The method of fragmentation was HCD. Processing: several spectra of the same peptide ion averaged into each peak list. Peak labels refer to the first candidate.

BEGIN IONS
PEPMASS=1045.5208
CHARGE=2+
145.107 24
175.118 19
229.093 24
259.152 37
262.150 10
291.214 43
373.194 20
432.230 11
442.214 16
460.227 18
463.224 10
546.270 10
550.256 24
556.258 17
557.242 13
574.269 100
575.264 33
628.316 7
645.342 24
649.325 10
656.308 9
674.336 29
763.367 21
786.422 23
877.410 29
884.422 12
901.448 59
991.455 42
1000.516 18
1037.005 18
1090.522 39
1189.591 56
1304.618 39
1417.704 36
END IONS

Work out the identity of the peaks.
574.269 b4, 901.448 b7, 1189.591 y11, 991.455 y9, 1304.618 y12, 1090.522 y10, 259.152 b1, 1417.704 y13, 575.264 b4 M+1, 877.410 y8, 229.093 internal NN, 550.256 y5, 145.107 tag ion, 786.422 b6, 763.367 y7, 373.194 b2, 175.118 y1, 460.227 b3, 1000.516 b8, 1037.005 p-17^2, 556.258 b4-18, 442.214 b3-18, 557.242 b4-17, 884.422 b7-17, 432.230 a3, 463.224 y4, 262.150 y2, 649.325 y6, 546.270 a4, 656.308 b5-17

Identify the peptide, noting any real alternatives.
[+144.1021]-NNSNVLDVVNNNVSSNSR
Posterior probability: 99%